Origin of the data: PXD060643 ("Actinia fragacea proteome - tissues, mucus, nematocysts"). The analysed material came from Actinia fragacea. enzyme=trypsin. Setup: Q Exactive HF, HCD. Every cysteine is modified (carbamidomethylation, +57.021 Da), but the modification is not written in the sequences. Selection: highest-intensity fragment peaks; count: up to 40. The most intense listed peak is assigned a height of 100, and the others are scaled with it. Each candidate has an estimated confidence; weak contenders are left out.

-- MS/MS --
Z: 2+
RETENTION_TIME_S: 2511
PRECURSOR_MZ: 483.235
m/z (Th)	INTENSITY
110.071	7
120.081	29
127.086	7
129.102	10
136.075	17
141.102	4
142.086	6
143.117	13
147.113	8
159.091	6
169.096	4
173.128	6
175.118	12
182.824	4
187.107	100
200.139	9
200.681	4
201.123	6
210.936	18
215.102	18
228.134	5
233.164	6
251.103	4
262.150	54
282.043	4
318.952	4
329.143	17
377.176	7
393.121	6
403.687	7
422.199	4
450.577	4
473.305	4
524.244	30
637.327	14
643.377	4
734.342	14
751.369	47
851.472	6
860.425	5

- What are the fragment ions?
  {"y1": 175.118, "y2": 262.150, "y3": 377.176, "y4": 524.244, "y5": 637.327, "y6": 751.369, "b2": 215.102, "b3": 329.143, "y6-NH3": 734.342, "a2": 187.107, "int. NL-CO": 200.139, "int. NL": 228.134, "imm(F)": 120.081}

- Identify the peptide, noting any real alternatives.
  DVNLFDSR, confident

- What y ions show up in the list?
  y1, y2, y3, y4, y5 and y6.

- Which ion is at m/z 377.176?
  The signal at m/z 377.176 is annotated y3: the last 3 residues (DSR), charge 1+.

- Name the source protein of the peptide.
  Protein mab-21-like 2 (LOC116286301, A0A6P8GYP4, Actinia tenebrosa), residues 333 to 340.